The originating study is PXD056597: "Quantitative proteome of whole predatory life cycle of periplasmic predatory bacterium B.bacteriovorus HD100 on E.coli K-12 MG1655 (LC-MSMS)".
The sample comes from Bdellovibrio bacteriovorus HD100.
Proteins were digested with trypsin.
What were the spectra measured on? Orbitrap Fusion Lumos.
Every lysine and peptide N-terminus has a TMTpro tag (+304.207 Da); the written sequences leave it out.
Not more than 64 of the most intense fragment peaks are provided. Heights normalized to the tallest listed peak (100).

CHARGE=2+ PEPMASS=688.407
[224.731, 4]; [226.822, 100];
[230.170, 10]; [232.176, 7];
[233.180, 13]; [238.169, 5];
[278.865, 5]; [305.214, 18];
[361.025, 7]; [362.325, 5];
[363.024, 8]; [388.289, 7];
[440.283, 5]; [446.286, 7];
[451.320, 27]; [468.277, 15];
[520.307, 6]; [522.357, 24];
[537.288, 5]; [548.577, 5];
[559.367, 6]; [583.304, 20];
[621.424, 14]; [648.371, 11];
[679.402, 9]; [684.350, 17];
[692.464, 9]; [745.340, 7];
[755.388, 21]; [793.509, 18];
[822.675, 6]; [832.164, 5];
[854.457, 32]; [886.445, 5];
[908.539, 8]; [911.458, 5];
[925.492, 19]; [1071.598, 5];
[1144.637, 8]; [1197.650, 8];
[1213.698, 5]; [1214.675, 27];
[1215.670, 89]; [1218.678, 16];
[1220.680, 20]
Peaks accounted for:
y1 +K	451.320
y2 +A	522.357
y3 +V	621.424
y4 +A	692.464
y5 +T	793.509
y6 +D	908.539
b1 +Y	468.277
b2 +D	583.304
b3 +T	684.350
b4 +A	755.388
b5 +V	854.457
b6 +A	925.492
a1	440.283
precursor-H2O²⁺	679.402
intact tag	305.214
Assignment: YDTAVAK (prob. 99%)
Monoisotopic mass: 1374.8004 Da
Share of listed intensity explained: 38%
Bond coverage: 6 of 6
Protein match: Uncharacterized protein (Bd0225, Q6MR73)
Location: 332-338
Species: Bdellovibrio bacteriovorus